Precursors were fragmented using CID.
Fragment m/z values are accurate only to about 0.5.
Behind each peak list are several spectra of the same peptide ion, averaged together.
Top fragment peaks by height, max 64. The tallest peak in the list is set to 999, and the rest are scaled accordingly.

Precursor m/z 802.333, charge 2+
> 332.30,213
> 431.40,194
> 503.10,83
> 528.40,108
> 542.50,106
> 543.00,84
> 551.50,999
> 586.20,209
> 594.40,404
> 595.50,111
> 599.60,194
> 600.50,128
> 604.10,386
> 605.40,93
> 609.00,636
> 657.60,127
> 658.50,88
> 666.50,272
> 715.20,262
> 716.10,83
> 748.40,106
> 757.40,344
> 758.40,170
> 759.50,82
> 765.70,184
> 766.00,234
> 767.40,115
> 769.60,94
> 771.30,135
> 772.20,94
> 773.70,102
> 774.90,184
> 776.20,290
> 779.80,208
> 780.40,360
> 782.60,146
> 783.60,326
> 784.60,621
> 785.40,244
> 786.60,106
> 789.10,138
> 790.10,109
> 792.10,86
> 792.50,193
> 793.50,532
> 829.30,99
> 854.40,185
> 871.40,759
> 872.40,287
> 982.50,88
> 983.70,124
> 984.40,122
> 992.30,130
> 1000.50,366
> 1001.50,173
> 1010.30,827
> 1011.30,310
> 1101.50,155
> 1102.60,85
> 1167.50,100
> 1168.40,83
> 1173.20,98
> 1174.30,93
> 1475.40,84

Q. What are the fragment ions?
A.
y9^2	551.50
b8	1010.30
y7	871.40
y10^2	609.00
p-H2O^2	793.50
y5	594.40
b5	604.10
y8	1000.50
y6	757.40
b8 13C	1011.30
y7 13C	872.40
y11^2	666.50
b6-H2O	715.20
y3	332.30
b5-H2O	586.20
y4	431.40
y7-NH3	854.40
y8 13C	1001.50
y6 13C	758.40
y9	1101.50
b8-H2O	992.30
y5 13C	595.50
b7-H2O	829.30
y8-H2O	982.50
y9 13C	1102.60
b4	503.10
b6-H2O 13C	716.10

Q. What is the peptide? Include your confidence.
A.
  C[+39.9949]EDDTENYYVGKK 99%

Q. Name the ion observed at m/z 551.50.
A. The signal at m/z 551.50 corresponds to y9^2, namely the last 9 residues (TENYYVGKK), charge 2+.